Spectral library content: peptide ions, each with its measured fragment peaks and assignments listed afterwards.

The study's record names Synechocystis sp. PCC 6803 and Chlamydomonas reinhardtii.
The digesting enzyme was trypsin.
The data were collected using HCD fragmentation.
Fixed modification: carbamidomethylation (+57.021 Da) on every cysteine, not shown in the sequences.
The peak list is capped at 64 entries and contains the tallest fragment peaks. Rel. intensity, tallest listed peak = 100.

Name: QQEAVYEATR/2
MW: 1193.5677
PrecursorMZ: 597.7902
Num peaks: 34
122.688 5
125.312 4
128.082 7
129.066 16
136.076 5 imm. Y
146.092 15
173.091 5 AT internal
175.119 13 y1
186.322 4
194.575 5
198.159 5
211.118 8
226.265 11
226.280 42
239.113 20 b2-H2O
240.098 40 b2-NH3
257.125 7 b2
347.202 21 y3
352.113 15
368.157 9 b3-H2O
369.140 33 b3-NH3
395.165 5
423.151 6
440.176 21 b4-NH3
476.245 24 y4
533.281 16
580.271 12
588.784 97 precursor-H2O++
639.307 100 y5
738.378 56 y6
809.413 58 y7
920.442 6 y8-H2O
938.454 81 y8
1066.505 6 y9
Posterior probability: 0.99

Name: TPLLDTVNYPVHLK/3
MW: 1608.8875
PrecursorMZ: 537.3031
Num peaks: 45
124.236 5
127.096 5
136.076 100 imm. Y
155.081 5
171.113 11 a2
171.463 5
183.150 7 PL-CO internal
199.108 7 b2
199.181 8
211.145 10 PL internal
226.267 39
226.283 41
250.118 9
251.150 15 HL internal
260.197 7 y2
269.161 6
297.193 9 y5++
297.694 9
312.191 19 b3
320.687 10
321.527 5
324.227 8 PLL internal
334.187 21 PVH internal
378.213 12
389.680 5
397.254 36 y3
407.265 5 b4-H2O
425.277 7 b4
439.255 16 PLLD internal
447.270 10 PVHL internal
477.994 5
496.324 11 y4
506.310 6
522.291 11 b5-H2O
540.300 19 b5
593.376 79 y5
605.330 6
623.339 22 b6-H2O
641.349 25 b6
722.406 15 b7-H2O
740.417 10 b7
756.441 18 y6
853.455 12 y7-NH3
854.458 15 b8
870.480 26 y7
Posterior probability: 0.98

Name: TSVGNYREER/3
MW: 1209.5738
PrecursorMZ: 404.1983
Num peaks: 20
143.081 12
159.112 36 SV-CO internal
161.092 34 a2
175.119 19 y1
187.107 8 SV internal
189.086 13 b2
226.275 61
231.060 6
243.647 5
304.161 33 y2
462.178 7
462.219 89 y7++
464.653 6
511.753 100 y8++
546.265 10 y9-H2O++
555.269 96 y9++
620.304 10
719.343 7
906.402 23 y7-NH3
1128.964 5
Posterior probability: 0.99

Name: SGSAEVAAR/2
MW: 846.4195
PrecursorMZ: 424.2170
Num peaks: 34
126.249 8
129.102 82
131.081 14
145.060 23 b2
175.119 42 y1
203.352 8
205.098 7
226.275 78
239.150 8
261.638 8
262.300 8
280.757 8
317.192 20 y3
337.297 8
386.907 8
387.271 25
399.633 8
406.226 16
415.234 16
416.262 35 y4
420.212 9
502.299 9
503.298 10
545.302 39 y5
562.272 10
589.330 31
590.331 81
616.339 25 y6
700.373 21
701.366 32
703.373 18 y7
717.387 29
718.389 100
878.313 8
Posterior probability: 0.99

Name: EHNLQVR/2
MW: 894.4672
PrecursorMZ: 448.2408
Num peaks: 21
130.086 15
146.121 10
147.113 10
158.093 12 y1-NH3
175.119 30 y1
198.749 10
210.234 9
221.104 59
226.266 43
226.282 63
249.098 37 b2-H2O
267.109 18 b2
332.369 10
363.141 11 b3-H2O
383.717 15 y6++
402.245 17 y3
439.737 13
476.230 10
515.328 23 y4
629.371 100 y5
753.299 11
Posterior probability: 0.99